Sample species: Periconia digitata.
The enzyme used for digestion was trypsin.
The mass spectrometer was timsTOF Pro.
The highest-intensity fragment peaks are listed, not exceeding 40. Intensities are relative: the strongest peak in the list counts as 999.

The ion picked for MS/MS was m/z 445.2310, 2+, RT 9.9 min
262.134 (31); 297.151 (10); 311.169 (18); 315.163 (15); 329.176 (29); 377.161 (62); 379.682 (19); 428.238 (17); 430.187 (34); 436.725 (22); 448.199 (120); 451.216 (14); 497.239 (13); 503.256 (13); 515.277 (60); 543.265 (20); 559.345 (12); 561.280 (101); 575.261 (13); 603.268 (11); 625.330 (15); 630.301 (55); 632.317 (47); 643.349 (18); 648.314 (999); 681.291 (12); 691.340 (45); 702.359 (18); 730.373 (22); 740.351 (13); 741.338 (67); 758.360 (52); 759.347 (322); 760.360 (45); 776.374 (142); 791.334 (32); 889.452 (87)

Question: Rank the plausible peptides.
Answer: LQSIADKD [99%]

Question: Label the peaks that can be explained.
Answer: 262.134 is y_2 | 311.169 is b_3-18 | 315.163 is int. ADK | 329.176 is b_3 | 377.161 is y_3 | 379.682 is y_7-18^2 | 430.187 is y_4-18 | 436.725 is prec-17^2 | 448.199 is y_4 | 543.265 is y_5-18 | 561.280 is y_5 | 630.301 is y_6-18 | 648.314 is y_6 | 758.360 is y_7-18 | 759.347 is y_7-17 | 776.374 is y_7 | 889.452 is prec

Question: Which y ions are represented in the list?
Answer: y2, y3, y4, y5, y6 and y7.